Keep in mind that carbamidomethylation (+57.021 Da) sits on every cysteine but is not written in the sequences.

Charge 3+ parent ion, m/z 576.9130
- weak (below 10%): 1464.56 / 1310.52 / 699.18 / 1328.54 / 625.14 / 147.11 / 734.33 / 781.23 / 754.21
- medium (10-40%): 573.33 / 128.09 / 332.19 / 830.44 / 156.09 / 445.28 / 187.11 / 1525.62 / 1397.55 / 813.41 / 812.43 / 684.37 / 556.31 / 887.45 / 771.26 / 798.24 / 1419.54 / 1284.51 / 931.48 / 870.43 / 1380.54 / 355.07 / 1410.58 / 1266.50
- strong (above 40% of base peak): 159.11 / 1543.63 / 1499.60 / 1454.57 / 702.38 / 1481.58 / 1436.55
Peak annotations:
- a2, 159.11
- b13, 1454.57
- y7, 702.38
- b13-H2O, 1436.55
- y6, 573.33
- y4, 332.19
- y8, 830.44
- y5, 445.28
- b2, 187.11
- b12, 1397.55
- y8-NH3, 813.41
- y8-H2O, 812.43
- y7-H2O, 684.37
- y6-NH3, 556.31
- b7, 798.24
- y9, 931.48
- b6, 699.18
- y1, 147.11
Peptide: SVTNEDVTQEQLGGAK + an iron(III) ion in place of three protons (+52.911 Da) (site open)
Chance of being right: 0.90
From protein: Propionyl-CoA carboxylase beta chain, mitochondrial (Pccb, Q99MN9)
Protein positions: 235-250
Species: Mus musculus
Precursor neutral mass: 1727.717 Da

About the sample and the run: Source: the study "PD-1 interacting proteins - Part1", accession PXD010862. Taxon: Mus musculus. Short-term expanded CD4+ T cells were lysed in n-dodecyl-β-maltoside buffer. Affinity purification was on Strep-Tactin beads with D-biotin elution, then tryptic digestion. Analysis was on an Orbitrap Fusion Lumos using DDA HCD for the spectral library and SWATH-MS for quantification. Sample conditions: material: CD4+ effector T cells; extract: Strep-Tactin affinity purification of PD-1 complexes. Peptides were produced with trypsin as the protease. Acquired on Orbitrap Fusion Lumos. Processing: isotope clusters collapsed and converted to charge 1; other peaks left as measured.